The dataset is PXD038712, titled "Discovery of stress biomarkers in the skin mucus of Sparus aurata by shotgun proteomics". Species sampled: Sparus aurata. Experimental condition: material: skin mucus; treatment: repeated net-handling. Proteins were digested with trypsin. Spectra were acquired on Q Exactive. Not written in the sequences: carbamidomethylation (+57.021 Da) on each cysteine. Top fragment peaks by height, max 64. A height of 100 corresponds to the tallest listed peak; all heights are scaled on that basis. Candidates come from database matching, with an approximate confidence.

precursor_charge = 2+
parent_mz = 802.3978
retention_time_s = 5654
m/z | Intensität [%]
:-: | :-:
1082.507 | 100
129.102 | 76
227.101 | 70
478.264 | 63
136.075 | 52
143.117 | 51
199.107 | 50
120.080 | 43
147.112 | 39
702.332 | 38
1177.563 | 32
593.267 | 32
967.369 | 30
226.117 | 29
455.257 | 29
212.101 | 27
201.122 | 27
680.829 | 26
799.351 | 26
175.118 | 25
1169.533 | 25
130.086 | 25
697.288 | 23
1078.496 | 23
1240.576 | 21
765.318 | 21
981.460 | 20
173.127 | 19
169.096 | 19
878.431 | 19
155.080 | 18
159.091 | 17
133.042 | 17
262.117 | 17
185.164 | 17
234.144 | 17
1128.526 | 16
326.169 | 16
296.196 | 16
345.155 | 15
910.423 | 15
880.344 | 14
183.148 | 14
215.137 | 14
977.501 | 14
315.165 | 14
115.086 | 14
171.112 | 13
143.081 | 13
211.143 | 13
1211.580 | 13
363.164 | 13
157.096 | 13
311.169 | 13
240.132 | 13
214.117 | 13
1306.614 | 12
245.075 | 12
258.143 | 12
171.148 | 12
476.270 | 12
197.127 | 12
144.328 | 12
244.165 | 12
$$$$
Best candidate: ISPEVDEDQLPFSK
Match confidence: high
Backbone bonds with an ion: 7 of 13
Precursor neutral mass: 1602.781 Da
Order not fixed by the main ion series: I1-S2, D6-L10, P11-F12
Peak labels:
| m/z | ion |
|---|---|
| 147.112 | y1 |
| 234.144 | y2 |
| 478.264 | y4 |
| 1078.496 | y9 |
| 1177.563 | y10 |
| 1306.614 | y11 |
| 702.332 | y12²⁺ |
| 201.122 | b2 |
| 129.102 | y1-H2O |
| 130.086 | y1-NH3 |
| 173.127 | a2 |
| 326.169 | internal PEV |
| 120.080 | Imm-F |
Likely co-fragmented peptide: MSM[+15.9949]ASPSVGSMFMAR, 2+, precursor 803.35. Ions: y1 175.118, y7 799.351, y10 1082.507, y11 1169.533, y12 1240.576